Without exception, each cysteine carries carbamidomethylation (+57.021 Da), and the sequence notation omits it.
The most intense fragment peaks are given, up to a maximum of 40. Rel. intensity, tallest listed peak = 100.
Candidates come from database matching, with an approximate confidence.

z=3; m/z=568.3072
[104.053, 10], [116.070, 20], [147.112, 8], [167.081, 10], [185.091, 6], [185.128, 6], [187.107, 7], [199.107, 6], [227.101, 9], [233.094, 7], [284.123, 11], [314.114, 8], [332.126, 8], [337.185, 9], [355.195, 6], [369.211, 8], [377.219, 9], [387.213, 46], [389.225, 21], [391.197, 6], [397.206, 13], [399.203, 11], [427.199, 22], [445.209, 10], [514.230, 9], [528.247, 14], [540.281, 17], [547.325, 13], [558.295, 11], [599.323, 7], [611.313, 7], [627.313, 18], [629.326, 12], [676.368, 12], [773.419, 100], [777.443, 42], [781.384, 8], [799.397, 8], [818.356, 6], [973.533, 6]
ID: EMALLATSLPEGIMVK (99%)
Theoretical neutral mass: 1701.9045 Da
Precursor mass error: -2.8 ppm
Matched intensity: 69%
Bonds covered: 10 of 15
Source protein: (E3-independent) E2 ubiquitin-conjugating enzyme (UBE2O, Q9C0C9)
Protein positions: 961-976
Annotation:
ion	m/z
Imm-M	104.053
y1	147.112
internal AL	185.128
internal PE-CO	199.107
internal PE	227.101
a2	233.094
internal PEG	284.123
b3-H2O	314.114
b3	332.126
y3	377.219
y7^2	387.213
internal LPEG	397.206
b4-H2O	427.199
b4	445.209
internal PEGIM	528.247
b5-H2O	540.281
y5	547.325
b5	558.295
b6-H2O	611.313
internal PEGIMV	627.313
b6	629.326
y6	676.368
y7	773.419
b8-H2O	799.397
y9	973.533

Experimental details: The origin of the sample is Homo sapiens. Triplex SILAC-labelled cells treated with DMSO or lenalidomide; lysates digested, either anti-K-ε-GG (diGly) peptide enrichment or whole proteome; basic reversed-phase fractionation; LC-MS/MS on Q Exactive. Experimental condition: extract: whole proteome; method: triplex SILAC (light/medium/heavy), basic reversed-phase fractionation, Q Exactive; silac mix: light lenalidomide 1 uM, medium lenalidomide 10 uM, heavy DMSO; fraction: 18. Digestion of the proteins employed trypsin. Fragmentation technique: HCD.